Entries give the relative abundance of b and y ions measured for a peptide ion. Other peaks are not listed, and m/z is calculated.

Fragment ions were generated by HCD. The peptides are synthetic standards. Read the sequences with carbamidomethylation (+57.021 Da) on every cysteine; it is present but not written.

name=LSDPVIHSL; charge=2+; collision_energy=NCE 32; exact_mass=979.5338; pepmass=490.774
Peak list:
(110.071,19) (H immonium)
(132.102,4) (y1)
(201.123,36) (b2)
(219.134,9) (y2)
(316.150,11) (b3)
(333.203,33) (y6²⁺)
(356.193,100) (y3)
(381.711,2) (b7²⁺)
(390.716,5) (y7²⁺)
(425.227,5) (b8²⁺)
(469.277,30) (y4)
(512.271,7) (b5)
(568.345,14) (y5)
(665.398,99) (y6)
(762.414,5) (b7)
(780.425,28) (y7)
(849.446,8) (b8)
(867.457,38) (y8)
//

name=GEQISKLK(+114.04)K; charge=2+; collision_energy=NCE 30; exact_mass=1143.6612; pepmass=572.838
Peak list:
(147.113,26) (y1)
(187.071,32) (b2)
(315.130,77) (b3)
(389.251,20) (y2)
(415.777,5) (y6²⁺)
(428.214,9) (b4)
(479.806,40) (y7²⁺)
(502.335,22) (y3)
(515.246,6) (b5)
(544.327,40) (y8²⁺)
(630.430,19) (y4)
(717.462,100) (y5)
(756.425,8) (b7)
(830.546,56) (y6)
(958.604,14) (y7)
(998.563,15) (b8)
//

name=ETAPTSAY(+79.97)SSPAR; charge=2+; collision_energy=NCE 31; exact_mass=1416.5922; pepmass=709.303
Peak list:
(175.119,4) (y1)
(231.098,3) (b2)
(302.135,3) (b3)
(343.209,7) (y3)
(416.173,1) (y7²⁺)
(430.241,5) (y4)
(459.689,4) (y8²⁺)
(510.213,6) (y9²⁺)
(517.273,9) (y5)
(558.740,100) (y10²⁺)
(594.258,15) (y11²⁺)
(760.303,18) (y6)
(831.340,19) (y7)
(918.372,40) (y8)
(1019.419,18) (y9)
(1116.472,36) (y10)
(1187.509,4) (y11)
//

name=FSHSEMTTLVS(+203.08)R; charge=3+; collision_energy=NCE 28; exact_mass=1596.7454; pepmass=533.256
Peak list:
(175.119,12) (y1)
(372.167,100) (b3)
(459.199,35) (b4)
(465.230,11) (y2)
(564.299,72) (y3)
(588.241,38) (b5)
(677.383,63) (y4)
(719.282,27) (b6)
(778.430,26) (y5)
(879.478,11) (y6)
//

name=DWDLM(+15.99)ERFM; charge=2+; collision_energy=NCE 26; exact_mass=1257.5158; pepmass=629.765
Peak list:
(150.058,7) (y1)
(297.127,10) (y2)
(302.114,40) (b2)
(417.140,36) (b3)
(421.699,3) (y6²⁺)
(453.228,7) (y3)
(479.212,2) (y7²⁺)
(481.705,5) (b7²⁺)
(530.225,7) (b4)
(555.240,4) (b8²⁺)
(572.252,6) (y8²⁺)
(582.270,21) (y4)
(677.260,4) (b5)
(729.306,38) (y5)
(806.303,1) (b6)
(842.390,33) (y6)
(957.417,100) (y7)
(962.404,13) (b7)
(1109.472,8) (b8)
//

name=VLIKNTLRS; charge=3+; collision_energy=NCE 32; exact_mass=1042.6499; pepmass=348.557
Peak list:
(213.160,4) (b2)
(262.151,5) (y2)
(359.714,23) (y6²⁺)
(375.235,8) (y3)
(416.256,4) (y7²⁺)
(476.283,20) (y4)
(590.326,100) (y5)
(718.421,63) (y6)
(831.505,5) (y7)
//

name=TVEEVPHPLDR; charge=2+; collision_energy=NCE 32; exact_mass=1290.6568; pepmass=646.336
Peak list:
(175.119,25) (y1)
(201.123,47) (b2)
(290.146,4) (y2)
(319.174,5) (y5²⁺)
(330.166,26) (b3)
(367.701,10) (y6²⁺)
(417.235,2) (y7²⁺)
(459.209,31) (b4)
(500.283,37) (y4)
(558.277,4) (b5)
(559.280,1) (b10²⁺)
(637.342,5) (y5)
(734.394,100) (y6)
(833.463,8) (y7)
(962.505,7) (y8)
(1091.548,11) (y9)
//

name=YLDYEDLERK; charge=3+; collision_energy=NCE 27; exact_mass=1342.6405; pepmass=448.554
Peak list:
(147.113,2) (y1)
(152.111,1) (y2²⁺)
(273.174,6) (y4²⁺)
(277.155,7) (b2)
(303.214,7) (y2)
(330.687,3) (y5²⁺)
(392.182,6) (b3)
(395.209,7) (y6²⁺)
(432.257,8) (y3)
(476.740,32) (y7²⁺)
(534.254,100) (y8²⁺)
(545.341,12) (y4)
(590.796,53) (y9²⁺)
(660.367,22) (y5)
(789.410,23) (y6)
(952.473,6) (y7)
(1067.500,4) (y8)
//

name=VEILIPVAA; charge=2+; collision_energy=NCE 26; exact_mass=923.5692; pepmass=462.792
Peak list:
(161.092,100) (y2)
(229.118,27) (b2)
(342.202,35) (b3)
(357.213,56) (y4)
(455.286,73) (b4)
(568.370,80) (b5)
(665.423,33) (b6)
(764.492,13) (b7)
//

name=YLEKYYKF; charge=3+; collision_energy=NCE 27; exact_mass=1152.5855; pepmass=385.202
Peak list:
(166.086,100) (y1)
(277.155,11) (b2)
(294.181,36) (y2)
(374.705,19) (y5²⁺)
(457.245,23) (y3)
(495.768,63) (y7²⁺)
(534.292,13) (b4)
(620.308,30) (y4)
(697.356,11) (b5)
(748.403,34) (y5)
(877.445,20) (y6)
//

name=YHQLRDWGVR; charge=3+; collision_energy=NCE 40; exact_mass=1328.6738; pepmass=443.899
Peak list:
(175.119,100) (y1)
(274.187,7) (y2)
(301.130,36) (b2)
(331.209,37) (y3)
(394.712,3) (y6²⁺)
(429.188,3) (b3)
(451.254,15) (y7²⁺)
(515.283,33) (y8²⁺)
(517.288,76) (y4)
(542.272,2) (b4)
(583.812,9) (y9²⁺)
(632.315,21) (y5)
//